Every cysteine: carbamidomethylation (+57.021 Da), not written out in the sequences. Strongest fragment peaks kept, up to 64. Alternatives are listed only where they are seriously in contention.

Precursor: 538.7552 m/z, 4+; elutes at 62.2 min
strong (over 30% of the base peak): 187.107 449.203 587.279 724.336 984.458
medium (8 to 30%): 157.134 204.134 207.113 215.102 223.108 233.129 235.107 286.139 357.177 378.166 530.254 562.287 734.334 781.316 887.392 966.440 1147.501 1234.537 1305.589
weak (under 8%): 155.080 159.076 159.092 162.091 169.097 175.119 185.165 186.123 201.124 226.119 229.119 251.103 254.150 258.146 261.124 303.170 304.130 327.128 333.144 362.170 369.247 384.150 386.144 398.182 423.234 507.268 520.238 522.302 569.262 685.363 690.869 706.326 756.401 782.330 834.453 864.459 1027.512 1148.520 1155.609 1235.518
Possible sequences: {"DVYAIGDIASYPYHGPGGDGK": 0.99}
Modified residues: none
Chemical formula: C97H138N24O32
Theoretical neutral mass: 2150.9909 Da
Backbone bonds with an ion: 13 of 20
Protein's organism: Sordaria macrospora
Interpreted peaks: 984.458 [y10+] | 187.107 [a2+] | 587.279 [y7+] | 724.336 [y8+] | 449.203 [b4+] | 223.108 [internal SY-CO] | 207.113 [internal YA-CO] | 204.134 [y2+] | 1305.589 [y13+] | 378.166 [b3+] | 235.107 [internal YA] | 215.102 [b2+] | 1234.537 [y12+] | 530.254 [y6+] | 286.139 [internal IGD] | 357.177 [internal AIGD] | 562.287 [b5+] | 966.440 [y10-H2O+] | 734.334 [b7+] | 233.129 [internal YP-CO] | 887.392 [y9+] | 201.124 [internal DI-CO] | 706.326 [y8-H2O+] | 398.182 [internal PYH] | 261.124 [internal YP] | 186.123 [y2-H2O+] | 569.262 [y7-H2O+] | 155.080 [internal GP] | 384.150 [internal PGGDG] | 229.119 [internal DI] | 159.076 [internal AS] | 251.103 [internal SY] | 327.128 [internal PGGD]

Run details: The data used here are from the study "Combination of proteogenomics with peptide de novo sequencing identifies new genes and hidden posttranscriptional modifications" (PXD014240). The sample material stems from Sordaria macrospora. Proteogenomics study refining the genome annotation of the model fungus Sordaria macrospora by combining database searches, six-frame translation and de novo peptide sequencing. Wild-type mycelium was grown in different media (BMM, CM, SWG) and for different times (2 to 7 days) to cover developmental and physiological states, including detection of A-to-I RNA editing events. Experimental condition: strain: R19027 (wild type); genotype: wild type; genome: PRJNA391581; material: mycelium; time: 7 days; medium: BMM liquid medium; method: trypsin digestion, pH 8. Protein cleavage by trypsin.